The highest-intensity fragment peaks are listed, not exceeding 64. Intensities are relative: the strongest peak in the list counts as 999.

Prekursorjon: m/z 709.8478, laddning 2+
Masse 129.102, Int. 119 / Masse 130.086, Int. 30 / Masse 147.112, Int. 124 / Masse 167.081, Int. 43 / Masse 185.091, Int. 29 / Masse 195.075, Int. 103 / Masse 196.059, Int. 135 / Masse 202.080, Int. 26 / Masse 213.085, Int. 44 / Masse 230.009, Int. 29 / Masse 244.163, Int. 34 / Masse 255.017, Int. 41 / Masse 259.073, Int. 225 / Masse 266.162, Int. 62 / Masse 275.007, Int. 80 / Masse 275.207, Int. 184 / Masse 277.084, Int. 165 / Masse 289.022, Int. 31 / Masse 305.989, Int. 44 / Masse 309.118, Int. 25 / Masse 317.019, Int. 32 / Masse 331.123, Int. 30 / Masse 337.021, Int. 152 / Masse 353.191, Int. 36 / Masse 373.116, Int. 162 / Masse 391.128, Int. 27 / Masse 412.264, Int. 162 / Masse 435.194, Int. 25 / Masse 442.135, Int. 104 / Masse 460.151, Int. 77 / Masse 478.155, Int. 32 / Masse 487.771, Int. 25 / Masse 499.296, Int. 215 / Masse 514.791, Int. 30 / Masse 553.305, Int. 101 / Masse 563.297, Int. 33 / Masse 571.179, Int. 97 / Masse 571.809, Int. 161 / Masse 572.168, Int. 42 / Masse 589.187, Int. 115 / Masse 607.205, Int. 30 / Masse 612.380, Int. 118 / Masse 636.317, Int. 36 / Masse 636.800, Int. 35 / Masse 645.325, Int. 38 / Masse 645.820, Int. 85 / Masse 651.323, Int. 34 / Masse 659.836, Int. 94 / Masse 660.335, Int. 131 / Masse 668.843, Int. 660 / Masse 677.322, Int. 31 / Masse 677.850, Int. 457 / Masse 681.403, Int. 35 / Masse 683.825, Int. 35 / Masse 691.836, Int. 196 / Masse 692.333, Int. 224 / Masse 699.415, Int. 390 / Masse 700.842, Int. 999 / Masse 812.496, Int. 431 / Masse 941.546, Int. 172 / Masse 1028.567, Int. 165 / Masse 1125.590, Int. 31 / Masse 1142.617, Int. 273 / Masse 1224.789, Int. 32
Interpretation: EM[+15.9949]NSELSLSHKK, firm, 99%
Error: -4.3 ppm | Cleavages seen: 11 of 11 | Precursor neutral mass: 1417.681 Da
Fragment matches: 129.102 [y1-H2O] | 130.086 [y1-NH3] | 147.112 [y1] | 202.080 [internal NS] | 213.085 [b2-CH4SO] | 259.073 [b2-H2O] | 266.162 [internal HK] | 275.207 [y2] | 277.084 [b2] | 331.123 [internal NSE] | 353.191 [internal SHK] | 373.116 [b3-H2O] | 391.128 [b3] | 412.264 [y3] | 460.151 [b4-H2O] | 478.155 [b4] | 499.296 [y4] | 514.791 [y9++] | 563.297 [y10-NH3++] | 571.809 [y10++] | 589.187 [b5-H2O] | 607.205 [b5] | 612.380 [y5] | 636.317 [y11-H2O++] | 636.800 [b11++] | 645.325 [y11++] | 677.850 [prec-CH4SO++] | 681.403 [y6-H2O] | 699.415 [y6] | 700.842 [prec-H2O++] | 812.496 [y7] | 941.546 [y8] | 1028.567 [y9] | 1125.590 [y10-NH3] | 1142.617 [y10]

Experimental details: The sample was taken from Homo sapiens. Peptides were produced with trypsin as the protease. The technique used to fragment the peptides was HCD.